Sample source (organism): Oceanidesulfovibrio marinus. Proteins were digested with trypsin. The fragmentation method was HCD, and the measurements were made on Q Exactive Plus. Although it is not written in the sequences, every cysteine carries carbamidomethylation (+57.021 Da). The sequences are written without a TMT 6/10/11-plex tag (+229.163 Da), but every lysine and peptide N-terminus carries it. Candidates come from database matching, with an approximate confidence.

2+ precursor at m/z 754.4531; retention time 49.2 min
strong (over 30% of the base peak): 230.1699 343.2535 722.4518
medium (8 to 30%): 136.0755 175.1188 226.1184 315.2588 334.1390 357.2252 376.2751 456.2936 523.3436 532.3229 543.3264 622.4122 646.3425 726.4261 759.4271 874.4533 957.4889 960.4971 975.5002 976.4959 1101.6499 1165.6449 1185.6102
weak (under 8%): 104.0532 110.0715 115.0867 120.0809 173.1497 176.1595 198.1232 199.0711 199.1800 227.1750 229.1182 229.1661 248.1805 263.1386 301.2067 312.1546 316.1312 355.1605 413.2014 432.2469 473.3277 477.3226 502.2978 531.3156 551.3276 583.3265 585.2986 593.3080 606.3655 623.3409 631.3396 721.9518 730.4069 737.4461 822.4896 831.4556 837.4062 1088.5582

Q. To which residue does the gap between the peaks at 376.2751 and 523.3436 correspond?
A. The gap comes to 147.0685. The residue that fits is phenylalanine (F), residue mass 147.0684.

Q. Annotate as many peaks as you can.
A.
376.28  y1 +K
523.34  y2 +F
622.41  y3 +V
1165.64  y8
583.33  y8²⁺
343.25  b1 +L
1101.65  y8-CH4SO
551.33  y8-CH4SO²⁺
822.49  b6-CH4SO
315.26  a1
722.45  precursor-CH4SO²⁺
316.13  int. PAM[Oxidation]
104.05  Imm-M
120.08  Imm-F
230.17  intact tag

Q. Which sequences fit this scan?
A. {"LPAM[Oxidation]IDVFK": 0.99}
Likely also present: AMVDLDTVPQETVEEVVR (3+, m/z 753.73): y1 175.12, b2 432.25, y4 502.30, b3 531.32, y5 631.34, b4 646.34, y6 730.41, b5 759.43, y7 831.46, b6 874.45, y8 960.50, b7 975.50, y9 1088.56, y10 1185.61